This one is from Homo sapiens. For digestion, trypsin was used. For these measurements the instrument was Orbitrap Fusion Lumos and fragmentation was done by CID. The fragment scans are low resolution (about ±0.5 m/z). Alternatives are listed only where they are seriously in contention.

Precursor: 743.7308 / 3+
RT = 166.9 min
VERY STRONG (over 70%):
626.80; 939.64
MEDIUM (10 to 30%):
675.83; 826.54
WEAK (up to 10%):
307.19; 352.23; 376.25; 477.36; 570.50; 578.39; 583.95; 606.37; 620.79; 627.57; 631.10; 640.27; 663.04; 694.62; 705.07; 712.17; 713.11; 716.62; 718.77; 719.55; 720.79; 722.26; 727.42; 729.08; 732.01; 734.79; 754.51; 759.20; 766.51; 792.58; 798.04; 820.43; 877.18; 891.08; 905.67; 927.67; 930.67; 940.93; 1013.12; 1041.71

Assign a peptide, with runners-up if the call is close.
1. FGFPEGSVELYAEK[+229.1629]VATR, 0.99

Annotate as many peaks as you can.
754.51 is y11^2 | 798.04 is y12^2 | 826.54 is y13^2 | 891.08 is y14^2 | 939.64 is y15^2 | 626.80 is y15^3 | 1013.12 is y16^2 | 675.83 is y16^3 | 1041.71 is y17^2 | 352.23 is b3 | 722.26 is b7

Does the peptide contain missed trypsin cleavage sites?
1 missed, following K14.

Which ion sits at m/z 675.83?
Assignment for m/z 675.83: y16^3, i.e. the last 16 residues (FPEGSVELYAEKVATR), charge 3+.

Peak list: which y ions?
y11, y12, y13, y14, y15, y16 and y17.